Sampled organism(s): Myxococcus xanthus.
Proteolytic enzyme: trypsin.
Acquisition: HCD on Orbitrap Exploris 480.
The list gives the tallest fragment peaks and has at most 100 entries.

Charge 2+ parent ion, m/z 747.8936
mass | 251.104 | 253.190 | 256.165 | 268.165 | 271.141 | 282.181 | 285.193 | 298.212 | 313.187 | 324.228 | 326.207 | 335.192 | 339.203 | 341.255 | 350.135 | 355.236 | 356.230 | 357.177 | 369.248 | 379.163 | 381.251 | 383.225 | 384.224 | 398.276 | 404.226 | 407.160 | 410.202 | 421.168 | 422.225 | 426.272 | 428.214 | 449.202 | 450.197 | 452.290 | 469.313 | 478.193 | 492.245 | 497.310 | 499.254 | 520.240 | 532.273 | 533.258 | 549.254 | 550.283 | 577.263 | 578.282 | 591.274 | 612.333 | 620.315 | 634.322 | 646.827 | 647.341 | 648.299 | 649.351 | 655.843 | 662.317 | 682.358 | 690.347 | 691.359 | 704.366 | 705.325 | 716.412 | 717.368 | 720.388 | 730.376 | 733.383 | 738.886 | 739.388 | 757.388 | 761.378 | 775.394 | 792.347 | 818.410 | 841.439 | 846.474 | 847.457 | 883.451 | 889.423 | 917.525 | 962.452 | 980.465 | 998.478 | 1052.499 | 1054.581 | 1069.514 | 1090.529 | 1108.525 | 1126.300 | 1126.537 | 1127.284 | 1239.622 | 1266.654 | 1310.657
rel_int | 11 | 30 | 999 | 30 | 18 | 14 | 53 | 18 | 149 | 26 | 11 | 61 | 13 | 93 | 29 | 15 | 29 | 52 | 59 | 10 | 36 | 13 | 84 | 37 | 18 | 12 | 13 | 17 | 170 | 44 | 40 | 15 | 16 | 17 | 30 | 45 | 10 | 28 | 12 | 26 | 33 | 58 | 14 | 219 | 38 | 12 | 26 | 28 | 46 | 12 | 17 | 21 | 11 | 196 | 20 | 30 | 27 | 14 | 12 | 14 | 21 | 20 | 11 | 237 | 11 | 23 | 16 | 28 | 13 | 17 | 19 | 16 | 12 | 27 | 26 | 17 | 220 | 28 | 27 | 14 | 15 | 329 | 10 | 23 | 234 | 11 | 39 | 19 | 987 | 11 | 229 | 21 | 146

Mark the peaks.
335.19: y3 +TSK; 422.23: y4 +S; 550.28: y5 +Q; 649.35: y6 +V; 720.39: y7 +A; 883.45: y8 +Y; 998.48: y9 +D; 1069.51: y10 +A; 1126.54: y11 +G; 1239.62: y12 +L; 620.32: y12^2; 1310.66: y13 +A; 256.17: b3 +ALA; 369.25: b4 +L; 426.27: b5 +G; 497.31: b6 +A; 612.33: b7 +D; 775.39: b8 +Y; 532.27: y5-H2O; 533.26: y5-NH3; 980.47: y9-H2O; 1108.53: y11-H2O; 646.83: y13-H2O^2; 757.39: b8-H2O; 341.26: a4; 398.28: a5; 469.31: a6; 738.89: prec-H2O^2; 298.21: internal LAL; 313.19: internal ALGA; 350.14: internal ADY; 355.24: internal LALG; 357.18: internal LGAD; 421.17: internal ADYA; 449.20: internal DYAV; 739.39: prec-H2O^2 13C

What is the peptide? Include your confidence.
ALALGADYAVQSTSK, 0.99

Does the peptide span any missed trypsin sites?
The peptide contains none.

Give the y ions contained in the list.
y3, y4, y5, y6, y7, y8, y9, y10, y11, y12 and y13.

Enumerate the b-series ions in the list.
b3, b4, b5, b6, b7 and b8.